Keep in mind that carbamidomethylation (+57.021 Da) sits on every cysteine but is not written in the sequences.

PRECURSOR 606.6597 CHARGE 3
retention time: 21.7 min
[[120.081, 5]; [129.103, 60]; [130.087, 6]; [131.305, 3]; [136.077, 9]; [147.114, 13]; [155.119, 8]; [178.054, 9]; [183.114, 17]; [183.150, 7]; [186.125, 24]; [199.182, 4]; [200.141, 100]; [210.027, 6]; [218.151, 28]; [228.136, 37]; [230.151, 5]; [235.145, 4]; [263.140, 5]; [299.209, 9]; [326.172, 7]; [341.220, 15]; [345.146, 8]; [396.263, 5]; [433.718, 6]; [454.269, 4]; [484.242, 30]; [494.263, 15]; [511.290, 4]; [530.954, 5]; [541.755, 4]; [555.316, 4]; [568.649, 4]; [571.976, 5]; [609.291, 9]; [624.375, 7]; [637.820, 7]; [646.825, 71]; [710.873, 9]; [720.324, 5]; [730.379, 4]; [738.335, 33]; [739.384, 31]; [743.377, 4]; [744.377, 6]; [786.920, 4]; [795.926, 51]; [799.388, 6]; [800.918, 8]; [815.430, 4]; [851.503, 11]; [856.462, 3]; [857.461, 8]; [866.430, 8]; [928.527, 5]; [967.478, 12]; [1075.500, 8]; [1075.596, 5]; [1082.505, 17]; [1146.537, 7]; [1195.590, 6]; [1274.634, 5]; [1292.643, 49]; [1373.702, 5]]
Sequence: NLLGKPIDTKEDFEAK
Confidence in the match: very high, 99%
Precursor mass error: +0.1 ppm
Bond coverage: 14 of 15
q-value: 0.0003
From protein: ATP synthase subunit beta (atpD, Q1Q3H0)
Location: 98-113
Species: Kuenenia stuttgartiensis
Observed mass: 1816.957 Da
Order not shown by the fragments: F13-E14
Interpreted peaks: 120.081 immonium F, 129.103 y1-H2O, 130.087 y1-NH3, 147.114 y1, 186.125 int GK, 200.141 a2, 218.151 y2, 228.136 b2, 230.151 int TK, 299.209 int LGK, 326.172 int PID, 341.220 b3, 396.263 int LGKP, 433.718 y7++, 454.269 int KPID, 484.242 y8++, 494.263 y4, 530.954 y14+++, 541.755 y9++, 555.316 int PIDTK, 568.649 y15+++, 609.291 y5, 637.820 y11-H2O++, 646.825 y11++, 710.873 y12++, 720.324 y6-H2O, 730.379 y13-H2O++, 738.335 y6, 739.384 y13++, 786.920 y14-H2O++, 795.926 y14++, 800.918 b14++, 851.503 b8, 866.430 y7, 967.478 y8, 1082.505 y9, 1195.590 y10, 1274.634 y11-H2O, 1292.643 y11

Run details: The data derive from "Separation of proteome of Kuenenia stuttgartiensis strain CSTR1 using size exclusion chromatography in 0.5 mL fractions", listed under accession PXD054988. Origin (species): Candidatus Kuenenia stuttgartensis. Sample details: run type: fraction series; strain: CSTR1; material: cell extract; extract: size exclusion fraction F18 (0.5 mL); fraction: F18. Protease for the digest: trypsin. Spectra were acquired by HCD fragmentation; the instrument was Orbitrap Fusion.